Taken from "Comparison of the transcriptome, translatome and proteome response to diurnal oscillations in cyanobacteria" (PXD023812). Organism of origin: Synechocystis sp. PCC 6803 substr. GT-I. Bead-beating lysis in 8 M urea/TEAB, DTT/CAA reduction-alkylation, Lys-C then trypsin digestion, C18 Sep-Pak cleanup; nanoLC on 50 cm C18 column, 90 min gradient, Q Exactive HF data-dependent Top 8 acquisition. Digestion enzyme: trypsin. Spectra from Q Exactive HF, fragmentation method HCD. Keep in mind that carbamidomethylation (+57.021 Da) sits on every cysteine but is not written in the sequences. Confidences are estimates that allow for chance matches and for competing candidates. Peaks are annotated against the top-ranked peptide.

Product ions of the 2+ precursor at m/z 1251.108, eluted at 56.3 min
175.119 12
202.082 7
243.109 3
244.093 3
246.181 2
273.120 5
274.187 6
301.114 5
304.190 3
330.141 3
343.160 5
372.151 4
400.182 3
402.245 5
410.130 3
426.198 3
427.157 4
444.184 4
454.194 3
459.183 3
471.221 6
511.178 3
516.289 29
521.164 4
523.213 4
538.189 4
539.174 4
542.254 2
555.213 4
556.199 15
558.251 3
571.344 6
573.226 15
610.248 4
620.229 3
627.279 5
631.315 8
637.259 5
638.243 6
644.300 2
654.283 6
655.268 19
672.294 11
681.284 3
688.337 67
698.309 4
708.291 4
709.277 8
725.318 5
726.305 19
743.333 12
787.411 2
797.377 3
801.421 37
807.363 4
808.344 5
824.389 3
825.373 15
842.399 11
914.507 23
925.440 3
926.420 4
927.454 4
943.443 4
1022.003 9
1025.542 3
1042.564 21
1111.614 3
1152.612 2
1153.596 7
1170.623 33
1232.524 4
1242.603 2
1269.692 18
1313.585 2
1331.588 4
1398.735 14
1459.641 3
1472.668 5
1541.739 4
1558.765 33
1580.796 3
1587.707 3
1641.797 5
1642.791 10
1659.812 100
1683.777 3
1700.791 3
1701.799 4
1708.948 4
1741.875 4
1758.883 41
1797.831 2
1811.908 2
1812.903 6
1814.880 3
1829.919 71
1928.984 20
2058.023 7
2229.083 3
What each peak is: 175.119 y1 +R, 274.187 y2 +V, 402.245 y3 +Q, 516.289 y4 +N, 631.315 y5 +D, 688.337 y6 +G, 801.421 y7 +L, 914.507 y8 +L, 1042.564 y9 +Q, 1170.623 y10 +Q, 1269.692 y11 +V, 1398.735 y12 +E, 1558.765 y13 +C, 1659.812 y14 +T, 1758.883 y15 +V, 1829.919 y16 +A, 1928.984 y17 +V, 2058.023 y18 +E, 2229.083 y20 +GN, 202.082 b2 +NS, 273.120 b3 +A, 330.141 b4 +G, 444.184 b5 +N, 573.226 b6 +E, 672.294 b7 +V, 743.333 b8 +A, 842.399 b9 +V, 943.443 b10 +T, 1232.524 b12 +CE, 1331.588 b13 +V, 1459.641 b14 +Q, 1587.707 b15 +Q, 1700.791 b16 +L, 1025.542 y9-NH3, 1152.612 y10-H2O, 1153.596 y10-NH3, 1541.739 y13-NH3, 1641.797 y14-H2O, 1642.791 y14-NH3, 1811.908 y16-H2O, 1812.903 y16-NH3, 427.157 b5-NH3, 555.213 b6-H2O, 556.199 b6-NH3, 654.283 b7-H2O, 655.268 b7-NH3, 725.318 b8-H2O, 726.305 b8-NH3, 824.389 b9-H2O, 825.373 b9-NH3, 925.440 b10-H2O, 926.420 b10-NH3, 1313.585 b13-H2O, 1683.777 b16-NH3, 644.300 a7, 1242.603 precursor-NH3^2+, 243.109 internal NQ, 244.093 internal NE, 301.114 internal GNE, 343.160 internal NEV, 372.151 internal AGNE, 400.182 internal GNEV, 1701.799 b16 isotope
Best candidate: NSAGNEVAVTCEVQQLLGDNQVR
Confidence: very strong, 99%
Mods: only the fixed ones
Formula: C101H169N33O39S
Theoretical neutral mass: 2500.1976 Da
Matched intensity: 85%
Bond coverage: 21 of 22
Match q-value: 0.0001
Precursor neutral mass: 2500.201 Da
Order taken from the database: N1-S2